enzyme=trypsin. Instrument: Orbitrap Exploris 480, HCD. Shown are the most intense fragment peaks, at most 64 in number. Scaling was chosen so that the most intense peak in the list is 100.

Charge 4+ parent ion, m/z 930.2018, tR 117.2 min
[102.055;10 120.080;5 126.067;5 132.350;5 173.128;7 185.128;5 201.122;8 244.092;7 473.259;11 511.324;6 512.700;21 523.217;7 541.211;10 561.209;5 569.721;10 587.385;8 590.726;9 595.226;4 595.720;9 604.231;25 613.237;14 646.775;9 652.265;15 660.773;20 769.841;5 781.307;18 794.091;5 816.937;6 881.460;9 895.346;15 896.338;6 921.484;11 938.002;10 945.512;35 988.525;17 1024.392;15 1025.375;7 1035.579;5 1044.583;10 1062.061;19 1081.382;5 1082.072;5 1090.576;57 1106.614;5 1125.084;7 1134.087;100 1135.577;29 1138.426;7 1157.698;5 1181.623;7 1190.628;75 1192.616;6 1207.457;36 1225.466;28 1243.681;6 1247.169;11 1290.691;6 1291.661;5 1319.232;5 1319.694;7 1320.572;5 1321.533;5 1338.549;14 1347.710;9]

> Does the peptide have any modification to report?
None.

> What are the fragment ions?
587.385 is y5; 1035.579 is y9; 1106.614 is y10 +A; 1243.681 is y11 +H; 816.937 is y14^2 +FLE; 881.460 is y15^2 +E; 938.002 is y16^2 +L; 988.525 is y17^2 +T; 1062.061 is y18^2 +F; 1090.576 is y19^2 +G; 1134.087 is y20^2 +S; 1190.628 is y21^2 +L; 794.091 is y21^3; 1247.169 is y22^2 +I; 1290.691 is y23^2 +S; 1347.710 is y25^2 +GG; 652.265 is b5; 781.307 is b6 +E; 895.346 is b7 +N; 1024.392 is b8 +E; 512.700 is b8^2; 541.211 is b9^2 +G; 1138.426 is b10 +G; 569.721 is b10^2; 1225.466 is b11 +S; 613.237 is b11^2; 1338.549 is b12 +I; 769.841 is b14^2 +LS; 201.122 is y2-NH3; 1125.084 is y20-H2O^2; 1181.623 is y21-H2O^2; 561.209 is b10-NH3^2; 1207.457 is b11-H2O; 604.231 is b11-H2O^2; 1321.533 is b12-NH3; 660.773 is b12-H2O^2; 185.128 is internal IA; 244.092 is internal EN; 102.055 is immonium E; 120.080 is immonium F

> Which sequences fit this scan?
HQQEEENEGGSILSGFTLEFLEHAFSVDKQIAK
Conf.: 0.99